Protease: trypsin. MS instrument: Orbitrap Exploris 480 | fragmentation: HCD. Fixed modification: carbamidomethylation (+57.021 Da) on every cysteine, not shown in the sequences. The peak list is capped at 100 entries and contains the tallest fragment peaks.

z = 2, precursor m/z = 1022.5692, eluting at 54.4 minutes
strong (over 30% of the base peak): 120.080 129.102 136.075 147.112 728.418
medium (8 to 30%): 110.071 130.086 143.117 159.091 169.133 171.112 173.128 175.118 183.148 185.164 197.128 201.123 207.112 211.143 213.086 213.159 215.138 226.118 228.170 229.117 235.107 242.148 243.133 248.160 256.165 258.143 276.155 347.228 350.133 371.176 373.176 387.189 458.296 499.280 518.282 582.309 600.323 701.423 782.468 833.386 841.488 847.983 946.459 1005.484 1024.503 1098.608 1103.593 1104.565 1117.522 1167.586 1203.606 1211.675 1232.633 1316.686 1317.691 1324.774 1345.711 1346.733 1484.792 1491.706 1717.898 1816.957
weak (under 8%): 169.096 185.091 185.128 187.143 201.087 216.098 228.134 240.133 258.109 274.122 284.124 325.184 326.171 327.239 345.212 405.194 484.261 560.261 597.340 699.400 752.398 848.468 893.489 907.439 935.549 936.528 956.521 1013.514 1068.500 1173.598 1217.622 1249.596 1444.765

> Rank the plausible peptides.
VKVGDTVIEFDLPLLEEK (confidence 99%)

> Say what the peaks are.
mz,ion
120.080,Imm-F
129.102,y1-H2O
130.086,y1-NH3
147.112,y1
211.143,b2-NH3
228.170,b2
258.143,y2-H2O
276.155,y2
326.171,int DLP
327.239,b3
387.189,y3-H2O
405.194,y3
499.280,b5
518.282,y4
582.309,int PLLEE
600.323,b6
699.400,b7
728.418,y6
841.488,y7
956.521,y8
1103.593,y9
1203.606,b11
1232.633,y10
1316.686,b12
1317.691,b12 M+1
1345.711,y11
1444.765,y12
1717.898,y15
1816.957,y16

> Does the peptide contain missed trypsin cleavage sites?
1, on the C-terminal side of K2.